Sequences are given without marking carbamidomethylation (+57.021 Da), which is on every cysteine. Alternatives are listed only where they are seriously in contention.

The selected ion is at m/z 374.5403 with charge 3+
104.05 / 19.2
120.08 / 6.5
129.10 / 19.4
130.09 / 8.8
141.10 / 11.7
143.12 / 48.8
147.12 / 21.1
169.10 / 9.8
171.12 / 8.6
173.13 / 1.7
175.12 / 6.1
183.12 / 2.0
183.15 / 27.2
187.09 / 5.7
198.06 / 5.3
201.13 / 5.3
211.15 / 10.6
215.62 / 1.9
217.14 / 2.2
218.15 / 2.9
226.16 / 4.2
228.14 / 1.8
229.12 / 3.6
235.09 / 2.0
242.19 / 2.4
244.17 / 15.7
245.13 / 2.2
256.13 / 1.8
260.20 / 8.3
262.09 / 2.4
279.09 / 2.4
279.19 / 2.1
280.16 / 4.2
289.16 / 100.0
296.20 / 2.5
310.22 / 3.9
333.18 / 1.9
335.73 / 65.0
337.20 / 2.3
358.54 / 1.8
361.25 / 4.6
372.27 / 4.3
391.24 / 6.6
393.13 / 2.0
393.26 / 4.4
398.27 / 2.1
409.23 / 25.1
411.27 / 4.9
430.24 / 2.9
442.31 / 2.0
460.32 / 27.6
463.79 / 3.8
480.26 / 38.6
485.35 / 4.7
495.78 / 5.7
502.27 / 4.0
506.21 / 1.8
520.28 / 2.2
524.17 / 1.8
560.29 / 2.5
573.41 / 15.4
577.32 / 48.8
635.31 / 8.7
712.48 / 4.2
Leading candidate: MMM[Oxidation]NLLKPK
Confidence: tentative, 45%
Other candidates: MM[Oxidation]MNLLKPK - doubtful, 35%
Source protein: Ribonuclease J (rnjB, A0A1D2KR52)
Location: 378-386
Protein's organism: Brochothrix thermosphacta
Peak assignments (best match): 147.12 = y(1) +K, 244.17 = y(2) +P, 372.27 = y(3) +K, 485.35 = y(4) +L, 712.48 = y(6) +NL, 495.78 = y(8)(2+) +MM[Oxidation], 524.17 = b(4), 129.10 = y(1)-H2O, 130.09 = y(1)-NH3, 226.16 = y(2)-H2O, 463.79 = y(8)-CH4SO(2+), 235.09 = a(2), 104.05 = M immonium

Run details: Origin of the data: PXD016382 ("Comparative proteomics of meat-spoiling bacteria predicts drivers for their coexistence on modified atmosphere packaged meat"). Sample details: material: bacterial cells; medium: meat simulation medium; time: exponential growth phase. Proteins were subjected to digestion with trypsin. Spectra from Q Exactive HF-X, fragmentation method HCD.